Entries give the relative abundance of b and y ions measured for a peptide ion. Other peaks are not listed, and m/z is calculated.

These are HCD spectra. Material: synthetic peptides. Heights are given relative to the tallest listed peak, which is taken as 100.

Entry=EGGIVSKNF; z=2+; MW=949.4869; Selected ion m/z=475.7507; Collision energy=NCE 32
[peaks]
166.086=29 <y1>
187.071=10 <b2>
244.093=33 <b3>
280.129=35 <y2>
297.666=6 <y5(2+)>
357.177=12 <b4>
408.224=38 <y3>
411.229=12 <y8(2+)>
456.245=4 <b5>
495.256=100 <y4>
594.325=94 <y5>
707.409=4 <y6>
764.430=6 <y7>
785.415=4 <b8>
821.452=6 <y8>

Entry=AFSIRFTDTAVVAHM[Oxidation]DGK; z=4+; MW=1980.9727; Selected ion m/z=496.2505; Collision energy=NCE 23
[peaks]
147.113=1 <y1>
204.134=5 <y2>
219.113=9 <b2>
337.650=1 <y6(2+)>
387.184=3 <y7(2+)>
436.718=3 <y8(2+)>
466.197=1 <y4>
472.237=2 <y9(2+)>
522.761=3 <y10(2+)>
559.619=5 <y15(3+)>
580.274=3 <y11(2+)>
588.630=100 <y16(3+)>
603.255=3 <y5>
637.652=13 <y17(3+)>
674.293=4 <y6>
773.361=4 <y7>

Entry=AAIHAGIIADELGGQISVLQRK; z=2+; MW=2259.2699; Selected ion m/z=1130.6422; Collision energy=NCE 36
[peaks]
303.214=7 <y2>
393.224=100 <b4>
431.272=12 <y3>
464.262=61 <b5>
521.283=94 <b6>
544.357=12 <y4>
634.367=69 <b7>
730.457=17 <y6>
747.451=23 <b8>
843.541=9 <y7>
933.515=14 <b10>
934.534=9 <y18(2+)>
971.600=9 <y8>
1003.063=13 <y19(2+)>
1028.621=15 <y9>
1085.643=37 <y10>
1198.727=27 <y11>
1327.769=41 <y12>
1442.796=24 <y13>
1513.833=65 <y14>
1626.917=49 <y15>
1740.001=15 <y16>
1797.023=48 <y17>
1868.060=28 <y18>

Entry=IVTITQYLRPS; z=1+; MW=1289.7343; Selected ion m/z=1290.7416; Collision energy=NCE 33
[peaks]
203.103=16 <y2>
213.160=23 <b2>
314.207=40 <b3>
359.204=13 <y3>
427.292=17 <b4>
472.288=13 <y4>
528.339=20 <b5>
635.351=10 <y5>
656.398=23 <b6>
819.461=33 <b7>
864.457=12 <y7>
977.541=13 <y8>
1088.646=100 <b9>
1185.699=12 <b10>

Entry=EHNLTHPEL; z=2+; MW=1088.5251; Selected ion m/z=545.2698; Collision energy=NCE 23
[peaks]
132.102=1 <y1>
261.145=4 <y2>
267.109=57 <b2>
358.197=100 <y3>
381.152=12 <b3>
415.201=2 <b7(2+)>
479.723=35 <b8(2+)>
480.749=31 <y8(2+)>
494.236=9 <b4>
495.256=10 <y4>
595.283=6 <b5>
596.304=24 <y5>
709.388=16 <y6>
732.342=43 <b6>
823.431=74 <y7>